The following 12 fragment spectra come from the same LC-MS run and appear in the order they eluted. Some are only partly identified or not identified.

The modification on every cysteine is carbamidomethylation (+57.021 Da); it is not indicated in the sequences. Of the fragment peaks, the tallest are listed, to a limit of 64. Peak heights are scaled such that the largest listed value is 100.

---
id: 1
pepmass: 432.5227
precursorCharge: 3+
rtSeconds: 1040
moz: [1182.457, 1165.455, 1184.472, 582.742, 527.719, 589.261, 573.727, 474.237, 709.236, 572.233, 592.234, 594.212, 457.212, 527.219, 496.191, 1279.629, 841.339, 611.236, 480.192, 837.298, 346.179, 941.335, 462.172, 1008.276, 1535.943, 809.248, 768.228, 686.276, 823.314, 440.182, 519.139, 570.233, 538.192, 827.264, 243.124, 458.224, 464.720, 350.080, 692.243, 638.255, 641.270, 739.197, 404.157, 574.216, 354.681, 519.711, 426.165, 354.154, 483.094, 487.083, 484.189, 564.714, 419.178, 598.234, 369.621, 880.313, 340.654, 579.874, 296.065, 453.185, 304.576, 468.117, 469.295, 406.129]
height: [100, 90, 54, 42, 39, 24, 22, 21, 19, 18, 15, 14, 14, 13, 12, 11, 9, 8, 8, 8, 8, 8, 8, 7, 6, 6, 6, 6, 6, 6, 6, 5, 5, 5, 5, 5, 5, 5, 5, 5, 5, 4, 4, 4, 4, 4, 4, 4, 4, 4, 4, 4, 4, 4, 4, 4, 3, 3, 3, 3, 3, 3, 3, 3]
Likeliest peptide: IEIIANDQGNR plus an iron(III) ion in place of three protons (+52.911 Da), site not determined
Match probability: 85%
Alternative assignments: other (15%)
Peak labels: 1182.457 -> y10, 474.237 -> y4, 457.212 -> y4-NH3, 527.219 -> y9 2+, 346.179 -> y3, 809.248 -> y7-H2O, 827.264 -> y7, 739.197 -> y6-NH3, 469.295 -> b4

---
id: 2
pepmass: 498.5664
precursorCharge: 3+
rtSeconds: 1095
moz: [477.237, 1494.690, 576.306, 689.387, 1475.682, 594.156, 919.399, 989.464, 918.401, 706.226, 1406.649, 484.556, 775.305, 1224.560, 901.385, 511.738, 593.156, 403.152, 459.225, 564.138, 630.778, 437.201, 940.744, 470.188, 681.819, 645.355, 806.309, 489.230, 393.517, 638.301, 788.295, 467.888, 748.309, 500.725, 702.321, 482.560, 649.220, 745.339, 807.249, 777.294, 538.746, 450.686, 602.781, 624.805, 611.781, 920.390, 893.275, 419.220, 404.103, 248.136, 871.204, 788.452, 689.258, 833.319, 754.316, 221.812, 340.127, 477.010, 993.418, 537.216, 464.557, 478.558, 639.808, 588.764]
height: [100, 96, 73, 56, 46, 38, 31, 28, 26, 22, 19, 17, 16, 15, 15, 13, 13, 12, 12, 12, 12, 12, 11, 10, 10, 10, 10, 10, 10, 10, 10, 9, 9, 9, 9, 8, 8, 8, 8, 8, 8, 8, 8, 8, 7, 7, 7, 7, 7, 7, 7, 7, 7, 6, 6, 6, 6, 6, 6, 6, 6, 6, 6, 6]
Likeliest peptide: SSVHEIVLVGGSTR with an iron(III) ion in place of three protons (+52.911 Da); the site is not settled
Match probability: 40%
Alternative assignments: other (60%)
Peak labels: 477.237 -> y5, 576.306 -> y6, 689.387 -> y7, 706.226 -> b6, 1406.649 -> y13, 593.156 -> b5, 403.152 -> b7 2+, 459.225 -> y5-H2O, 450.686 -> b8-H2O 2+, 788.452 -> y8

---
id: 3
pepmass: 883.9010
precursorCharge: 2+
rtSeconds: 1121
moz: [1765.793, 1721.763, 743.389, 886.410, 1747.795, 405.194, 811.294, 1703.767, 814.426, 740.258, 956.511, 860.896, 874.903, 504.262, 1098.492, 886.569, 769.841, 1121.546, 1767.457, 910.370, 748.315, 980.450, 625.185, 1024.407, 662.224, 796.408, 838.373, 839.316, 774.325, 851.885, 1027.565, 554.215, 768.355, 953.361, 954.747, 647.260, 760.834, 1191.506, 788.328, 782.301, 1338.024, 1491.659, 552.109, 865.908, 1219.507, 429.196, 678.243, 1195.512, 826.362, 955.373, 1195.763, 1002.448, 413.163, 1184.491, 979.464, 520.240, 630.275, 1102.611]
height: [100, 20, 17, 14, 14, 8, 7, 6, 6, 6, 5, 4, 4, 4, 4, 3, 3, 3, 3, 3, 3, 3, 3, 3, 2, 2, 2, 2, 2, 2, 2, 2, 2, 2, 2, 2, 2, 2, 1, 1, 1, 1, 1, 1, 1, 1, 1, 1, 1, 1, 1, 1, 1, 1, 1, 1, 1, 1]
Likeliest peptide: VEAETDAAAAAPAAVEEK and an aluminium ion in place of three protons (+23.958 Da), position not fixed by the fragments
Match probability: 90%
Alternative assignments: -
Peak labels: 743.389 -> y7, 405.194 -> y3, 811.294 -> b8, 814.426 -> y8, 740.258 -> b7, 956.511 -> y10, 874.903 -> precursor-H2O 2+, 504.262 -> y4, 769.841 -> y16 2+, 1024.407 -> b11, 796.408 -> y8-H2O, 953.361 -> b10, 760.834 -> y16-H2O 2+, 1491.659 -> b16, 429.196 -> b4

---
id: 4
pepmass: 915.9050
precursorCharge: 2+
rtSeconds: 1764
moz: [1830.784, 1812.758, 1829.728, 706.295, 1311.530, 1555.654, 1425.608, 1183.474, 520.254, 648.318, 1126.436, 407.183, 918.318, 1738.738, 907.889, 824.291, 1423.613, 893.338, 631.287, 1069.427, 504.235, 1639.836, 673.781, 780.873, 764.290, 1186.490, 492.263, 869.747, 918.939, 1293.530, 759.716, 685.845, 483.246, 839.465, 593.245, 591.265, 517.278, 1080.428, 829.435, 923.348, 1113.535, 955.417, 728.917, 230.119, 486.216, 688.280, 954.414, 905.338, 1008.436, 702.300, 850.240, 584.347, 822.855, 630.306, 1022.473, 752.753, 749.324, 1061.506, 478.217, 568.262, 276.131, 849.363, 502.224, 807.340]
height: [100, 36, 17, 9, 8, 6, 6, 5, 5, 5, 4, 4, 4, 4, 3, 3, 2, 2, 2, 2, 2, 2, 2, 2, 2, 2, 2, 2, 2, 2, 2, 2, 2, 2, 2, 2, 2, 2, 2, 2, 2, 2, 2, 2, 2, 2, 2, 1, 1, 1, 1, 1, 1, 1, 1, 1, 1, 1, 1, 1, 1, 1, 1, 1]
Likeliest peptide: QFMIQGGDFTN[Deamidated]GDGTGGK
Match probability: 90%
Alternative assignments: -
Calculated mass: 1829.7890 Da
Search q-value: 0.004
Order not fixed by the main ion series: Q1-F2, M3-I4, G12-K18
Peak labels: 1830.784 -> precursor, 706.295 -> y8, 1311.530 -> y14, 1555.654 -> y16, 1183.474 -> y13, 520.254 -> b4, 648.318 -> b5, 631.287 -> b5-NH3, 1069.427 -> y11, 492.263 -> a4, 1293.530 -> y14-H2O, 591.265 -> y7, 955.417 -> y10 13C, 688.280 -> y8-H2O, 954.414 -> y10, 630.306 -> b5-H2O, 276.131 -> b2, 807.340 -> y9

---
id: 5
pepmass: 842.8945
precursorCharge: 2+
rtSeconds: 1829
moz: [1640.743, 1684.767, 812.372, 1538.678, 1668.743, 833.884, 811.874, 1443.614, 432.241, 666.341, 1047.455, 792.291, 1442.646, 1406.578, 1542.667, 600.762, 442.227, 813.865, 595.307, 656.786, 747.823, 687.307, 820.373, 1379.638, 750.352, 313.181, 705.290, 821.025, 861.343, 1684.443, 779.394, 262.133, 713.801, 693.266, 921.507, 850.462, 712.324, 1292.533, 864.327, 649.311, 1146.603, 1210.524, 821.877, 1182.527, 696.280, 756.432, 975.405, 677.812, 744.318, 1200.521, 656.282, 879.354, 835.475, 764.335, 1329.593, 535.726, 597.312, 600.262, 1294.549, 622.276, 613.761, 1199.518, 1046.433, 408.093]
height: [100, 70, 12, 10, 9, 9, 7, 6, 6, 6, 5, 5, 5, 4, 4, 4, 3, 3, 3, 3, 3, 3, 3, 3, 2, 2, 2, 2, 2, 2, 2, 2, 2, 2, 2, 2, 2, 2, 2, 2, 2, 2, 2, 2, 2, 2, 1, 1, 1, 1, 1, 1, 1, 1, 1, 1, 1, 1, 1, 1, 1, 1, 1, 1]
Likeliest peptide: unassigned

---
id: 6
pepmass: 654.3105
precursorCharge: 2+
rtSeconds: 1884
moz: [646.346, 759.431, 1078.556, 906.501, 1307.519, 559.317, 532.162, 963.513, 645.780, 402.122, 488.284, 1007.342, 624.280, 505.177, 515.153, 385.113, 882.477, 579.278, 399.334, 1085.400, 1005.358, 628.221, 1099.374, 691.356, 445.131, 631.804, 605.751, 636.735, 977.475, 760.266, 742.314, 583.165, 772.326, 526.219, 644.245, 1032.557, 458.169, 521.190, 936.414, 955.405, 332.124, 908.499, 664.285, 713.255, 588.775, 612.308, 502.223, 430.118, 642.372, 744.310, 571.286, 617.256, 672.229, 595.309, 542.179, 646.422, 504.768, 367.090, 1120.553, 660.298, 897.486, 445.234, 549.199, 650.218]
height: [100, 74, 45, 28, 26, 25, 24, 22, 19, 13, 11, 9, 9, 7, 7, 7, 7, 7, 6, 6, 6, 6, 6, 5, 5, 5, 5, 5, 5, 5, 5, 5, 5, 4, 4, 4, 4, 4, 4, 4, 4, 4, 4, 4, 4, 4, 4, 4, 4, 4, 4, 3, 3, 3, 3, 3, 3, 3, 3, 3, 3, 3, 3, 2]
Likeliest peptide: DNN[Deamidated]GFISAAELR
Match probability: 95%
Alternative assignments: -
Calculated mass: 1306.6153 Da
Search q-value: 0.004
Order not fixed by the main ion series: D1-N2, A9-R12
Peak labels: 646.346 -> y6, 759.431 -> y7, 1078.556 -> y10, 906.501 -> y8, 559.317 -> y5, 532.162 -> b5-NH3, 963.513 -> y9, 402.122 -> b4, 488.284 -> y4, 445.234 -> y8-NH3 2+, 549.199 -> b5

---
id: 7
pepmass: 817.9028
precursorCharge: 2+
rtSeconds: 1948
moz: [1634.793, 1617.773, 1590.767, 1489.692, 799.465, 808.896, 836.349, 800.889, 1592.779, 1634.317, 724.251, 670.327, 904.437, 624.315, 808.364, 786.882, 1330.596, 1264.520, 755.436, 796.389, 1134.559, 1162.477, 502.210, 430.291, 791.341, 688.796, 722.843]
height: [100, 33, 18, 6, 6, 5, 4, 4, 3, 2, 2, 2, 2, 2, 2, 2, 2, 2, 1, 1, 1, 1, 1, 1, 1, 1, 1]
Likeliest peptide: unidentified

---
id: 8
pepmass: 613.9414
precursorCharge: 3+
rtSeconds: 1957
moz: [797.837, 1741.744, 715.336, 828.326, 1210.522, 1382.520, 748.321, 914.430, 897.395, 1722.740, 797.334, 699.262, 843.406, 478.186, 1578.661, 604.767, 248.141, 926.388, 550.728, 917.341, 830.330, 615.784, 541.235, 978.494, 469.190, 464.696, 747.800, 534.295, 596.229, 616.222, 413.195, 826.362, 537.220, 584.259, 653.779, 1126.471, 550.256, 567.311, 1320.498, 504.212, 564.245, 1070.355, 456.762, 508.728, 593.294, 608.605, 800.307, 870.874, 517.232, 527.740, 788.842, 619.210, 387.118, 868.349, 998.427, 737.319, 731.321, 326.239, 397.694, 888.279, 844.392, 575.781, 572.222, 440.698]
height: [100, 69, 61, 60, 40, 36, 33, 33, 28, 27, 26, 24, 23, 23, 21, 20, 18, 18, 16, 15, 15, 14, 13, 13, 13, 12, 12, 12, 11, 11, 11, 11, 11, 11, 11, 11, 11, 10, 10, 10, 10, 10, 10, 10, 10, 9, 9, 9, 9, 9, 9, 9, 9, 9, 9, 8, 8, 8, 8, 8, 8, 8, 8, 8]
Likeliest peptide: VFVLGEEVAQYNGAYK, carrying an iron(III) ion in place of three protons (+52.911 Da) at an undetermined site
Match probability: 40%
Alternative assignments: other (60%)
Peak labels: 715.336 -> y6, 914.430 -> y8, 897.395 -> y8-NH3, 1722.740 -> y15-H2O, 797.334 -> y14 2+, 843.406 -> y7, 926.388 -> b8, 747.800 -> y13 2+, 826.362 -> y7-NH3, 870.874 -> y15 2+

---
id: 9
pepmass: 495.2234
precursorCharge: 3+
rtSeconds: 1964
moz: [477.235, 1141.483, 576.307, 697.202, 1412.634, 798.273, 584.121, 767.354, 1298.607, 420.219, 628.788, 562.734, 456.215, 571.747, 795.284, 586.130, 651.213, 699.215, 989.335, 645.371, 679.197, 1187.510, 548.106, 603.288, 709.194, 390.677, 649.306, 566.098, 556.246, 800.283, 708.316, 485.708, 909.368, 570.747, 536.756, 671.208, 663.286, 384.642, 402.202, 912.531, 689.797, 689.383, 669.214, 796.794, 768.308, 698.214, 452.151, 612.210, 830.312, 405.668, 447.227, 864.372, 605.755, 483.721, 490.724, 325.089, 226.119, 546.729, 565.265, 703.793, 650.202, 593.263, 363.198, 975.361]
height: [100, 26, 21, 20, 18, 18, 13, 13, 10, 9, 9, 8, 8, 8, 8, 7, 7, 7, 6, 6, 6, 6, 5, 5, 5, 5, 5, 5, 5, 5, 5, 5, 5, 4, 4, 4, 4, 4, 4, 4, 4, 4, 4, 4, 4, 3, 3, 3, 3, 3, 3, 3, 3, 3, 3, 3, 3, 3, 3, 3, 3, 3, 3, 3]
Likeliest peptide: ADIDDIVLVGGSTR with an iron(III) ion in place of three protons (+52.911 Da); the site is not settled
Match probability: 90%
Alternative assignments: -
Peak labels: 477.235 -> y5, 576.307 -> y6, 1412.634 -> y13, 420.219 -> y4, 795.284 -> b7, 649.306 -> y12 2+, 402.202 -> y4-H2O, 689.383 -> y7, 363.198 -> y3

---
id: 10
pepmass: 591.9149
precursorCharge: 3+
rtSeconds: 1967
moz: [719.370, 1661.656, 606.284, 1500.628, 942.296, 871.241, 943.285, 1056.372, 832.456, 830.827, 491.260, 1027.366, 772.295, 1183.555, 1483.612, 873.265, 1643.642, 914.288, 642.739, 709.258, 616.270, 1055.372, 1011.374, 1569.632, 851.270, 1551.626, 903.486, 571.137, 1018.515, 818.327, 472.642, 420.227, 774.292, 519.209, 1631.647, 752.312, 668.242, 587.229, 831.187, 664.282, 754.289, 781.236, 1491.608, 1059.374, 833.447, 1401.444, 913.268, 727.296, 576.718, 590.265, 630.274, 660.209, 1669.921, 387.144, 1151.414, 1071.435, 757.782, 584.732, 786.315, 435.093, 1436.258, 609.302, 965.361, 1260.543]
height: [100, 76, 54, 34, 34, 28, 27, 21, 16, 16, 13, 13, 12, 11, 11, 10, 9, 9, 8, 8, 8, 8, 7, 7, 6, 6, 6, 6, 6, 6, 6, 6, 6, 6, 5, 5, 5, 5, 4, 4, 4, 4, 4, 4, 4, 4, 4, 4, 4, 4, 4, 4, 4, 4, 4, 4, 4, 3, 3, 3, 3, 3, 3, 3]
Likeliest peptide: ICDQVSDAILDACLK, carrying an iron(III) ion in place of three protons (+52.911 Da) at an undetermined site
Match probability: 90%
Alternative assignments: -
Peak labels: 719.370 -> y6, 606.284 -> y5, 1500.628 -> y13, 942.296 -> b8, 871.241 -> b7, 832.456 -> y7, 830.827 -> y14 2+, 491.260 -> y4, 1027.366 -> a9, 1483.612 -> y13-NH3, 1643.642 -> y14-NH3, 914.288 -> a8, 616.270 -> b5, 1055.372 -> b9, 903.486 -> y8, 420.227 -> y3, 1151.414 -> b10-NH3, 1071.435 -> y9

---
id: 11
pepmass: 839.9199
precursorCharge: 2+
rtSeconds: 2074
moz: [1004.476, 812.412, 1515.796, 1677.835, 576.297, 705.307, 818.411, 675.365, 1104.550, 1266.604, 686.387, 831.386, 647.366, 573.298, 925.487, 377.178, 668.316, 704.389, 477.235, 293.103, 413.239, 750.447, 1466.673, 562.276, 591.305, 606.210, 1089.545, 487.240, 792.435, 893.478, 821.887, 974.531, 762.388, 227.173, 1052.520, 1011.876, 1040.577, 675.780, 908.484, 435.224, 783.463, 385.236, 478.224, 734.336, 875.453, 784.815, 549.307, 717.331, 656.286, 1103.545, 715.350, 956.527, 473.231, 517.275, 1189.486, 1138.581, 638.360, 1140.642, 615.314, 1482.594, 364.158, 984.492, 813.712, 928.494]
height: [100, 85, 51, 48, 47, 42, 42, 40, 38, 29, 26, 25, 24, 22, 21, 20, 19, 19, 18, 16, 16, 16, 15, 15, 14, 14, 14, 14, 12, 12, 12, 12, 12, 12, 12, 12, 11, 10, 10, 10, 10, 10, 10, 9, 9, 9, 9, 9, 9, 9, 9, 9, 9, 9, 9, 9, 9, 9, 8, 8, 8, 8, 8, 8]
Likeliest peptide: VIAEYVWIDGSN[Deamidated]GVR
Match probability: 90%
Alternative assignments: -
Calculated mass: 1677.8362 Da
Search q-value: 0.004
Order not fixed by the main ion series: V1-I2, A3-E4, G10-R15
Peak labels: 1004.476 -> y9, 576.297 -> b5, 705.307 -> y7, 818.411 -> y8, 675.365 -> b6, 1266.604 -> y11, 477.235 -> int(IAEY), 413.239 -> b4, 1466.673 -> y13, 1089.545 -> b9, 974.531 -> b8, 1103.545 -> y10, 956.527 -> b8-H2O

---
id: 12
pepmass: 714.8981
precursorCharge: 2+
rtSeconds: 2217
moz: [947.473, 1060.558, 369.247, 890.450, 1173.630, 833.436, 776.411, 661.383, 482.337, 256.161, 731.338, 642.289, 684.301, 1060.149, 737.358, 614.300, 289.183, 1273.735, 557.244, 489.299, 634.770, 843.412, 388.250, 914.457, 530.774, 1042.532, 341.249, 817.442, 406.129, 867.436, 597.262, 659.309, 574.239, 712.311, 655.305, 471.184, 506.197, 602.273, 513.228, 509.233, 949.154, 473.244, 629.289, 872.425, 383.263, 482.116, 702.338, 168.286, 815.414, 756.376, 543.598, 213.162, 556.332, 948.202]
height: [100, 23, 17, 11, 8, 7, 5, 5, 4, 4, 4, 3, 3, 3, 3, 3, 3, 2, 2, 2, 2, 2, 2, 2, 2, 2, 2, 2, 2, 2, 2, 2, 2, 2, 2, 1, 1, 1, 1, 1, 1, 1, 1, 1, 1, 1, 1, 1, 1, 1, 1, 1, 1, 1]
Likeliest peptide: [Carbamyl]-IVIIGGGDTATVAAK
Match probability: 85%
Alternative assignments: other (15%)
Calculated mass: 1427.7984 Da
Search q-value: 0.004
Order not fixed by the main ion series: I1-V2, T9-A10, A13-K15
Peak labels: 947.473 -> y11, 1060.558 -> y12, 369.247 -> b3, 890.450 -> y10, 1173.630 -> y13, 833.436 -> y9, 776.411 -> y8, 661.383 -> y7, 482.337 -> b4, 256.161 -> b2, 289.183 -> y3, 489.299 -> y5, 388.250 -> y4, 530.774 -> y12 2+, 1042.532 -> y12-H2O, 341.249 -> a3, 383.263 -> int(VIIG), 815.414 -> y9-H2O

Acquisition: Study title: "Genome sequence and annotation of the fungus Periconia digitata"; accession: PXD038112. This sample is of Periconia digitata origin. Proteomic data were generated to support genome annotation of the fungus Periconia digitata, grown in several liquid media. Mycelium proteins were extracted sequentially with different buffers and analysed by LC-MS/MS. Sample conditions: strain: Y3 (CNCM I-4278); material: mycelium. Digested with trypsin. Note that the instrument was timsTOF Pro.